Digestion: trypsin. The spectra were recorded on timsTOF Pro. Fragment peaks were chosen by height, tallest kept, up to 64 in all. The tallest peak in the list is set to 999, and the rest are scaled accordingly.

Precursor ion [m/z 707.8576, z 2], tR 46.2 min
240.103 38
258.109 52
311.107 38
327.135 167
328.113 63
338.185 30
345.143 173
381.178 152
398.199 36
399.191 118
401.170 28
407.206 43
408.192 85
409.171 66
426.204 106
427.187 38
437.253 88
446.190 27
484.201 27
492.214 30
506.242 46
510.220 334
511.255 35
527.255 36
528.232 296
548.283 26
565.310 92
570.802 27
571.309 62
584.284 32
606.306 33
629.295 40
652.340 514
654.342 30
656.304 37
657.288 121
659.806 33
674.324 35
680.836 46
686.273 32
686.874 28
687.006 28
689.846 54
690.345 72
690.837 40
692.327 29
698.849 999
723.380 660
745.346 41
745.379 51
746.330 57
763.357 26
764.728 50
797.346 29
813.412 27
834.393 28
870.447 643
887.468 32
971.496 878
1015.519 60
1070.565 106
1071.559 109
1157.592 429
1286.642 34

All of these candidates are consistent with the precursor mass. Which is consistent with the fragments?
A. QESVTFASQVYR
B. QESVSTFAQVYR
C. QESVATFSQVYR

(A)
b and y ions matched: 14 for A, 9 for B and 11 for C.

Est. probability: 99%
Labelled peaks:
338.185  y2
437.253  y3
565.310  y4
652.340  y5
723.380  y6
870.447  y7
971.496  y8
1070.565  y9
1157.592  y10
1286.642  y11
258.109  b2
345.143  b3
692.327  b6
763.357  b7
548.283  y4-NH3
327.135  b3-H2O
328.113  b3-NH3
426.204  b4-H2O
427.187  b4-NH3
528.232  b5-NH3
745.346  b7-H2O
746.330  b7-NH3
698.849  precursor-H2O^2
1071.559  y9 isotope